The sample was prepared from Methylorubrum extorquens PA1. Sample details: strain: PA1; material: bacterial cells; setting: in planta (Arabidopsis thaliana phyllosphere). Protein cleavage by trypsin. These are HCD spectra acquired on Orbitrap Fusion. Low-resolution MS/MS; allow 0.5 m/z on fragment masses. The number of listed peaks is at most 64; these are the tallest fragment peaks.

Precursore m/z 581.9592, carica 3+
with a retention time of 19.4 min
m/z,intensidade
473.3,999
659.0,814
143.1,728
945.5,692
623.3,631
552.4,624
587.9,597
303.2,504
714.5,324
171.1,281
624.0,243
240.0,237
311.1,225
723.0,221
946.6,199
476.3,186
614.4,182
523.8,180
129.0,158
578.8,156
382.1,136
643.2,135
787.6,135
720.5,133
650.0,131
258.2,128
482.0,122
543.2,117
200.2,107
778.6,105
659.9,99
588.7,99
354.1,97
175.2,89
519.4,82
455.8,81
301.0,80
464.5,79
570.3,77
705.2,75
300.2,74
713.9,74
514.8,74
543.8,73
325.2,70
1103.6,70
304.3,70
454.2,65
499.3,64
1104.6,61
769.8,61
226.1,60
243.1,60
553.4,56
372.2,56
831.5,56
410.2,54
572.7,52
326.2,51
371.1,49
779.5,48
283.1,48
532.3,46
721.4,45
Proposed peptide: GLEQAAAGTPQSQSDKR - 99%
Explained intensity: 68%
Backbone bonds with an ion: 11 of 16
Precursor neutral mass: 1742.856 Da
Annotation: y1 (175.2), y2 (303.2), y6 (720.5), y8 (945.5), y8^2+ (473.3), y9^2+ (523.8), y10 (1103.6), y10^2+ (552.4), y11^2+ (587.9), y12^2+ (623.3), y13^2+ (659.0), y14^2+ (723.0), y15^2+ (787.6), b2 (171.1), b3 (300.2), b5 (499.3), b6 (570.3), y7-NH3 (831.5), y9-H2O^2+ (514.8), y11-H2O^2+ (578.8), y12-H2O^2+ (614.4), y13-H2O^2+ (650.0), y14-H2O^2+ (713.9), y15-H2O^2+ (778.6), a2 (143.1), y8 isotope (946.6), y10 isotope (1104.6)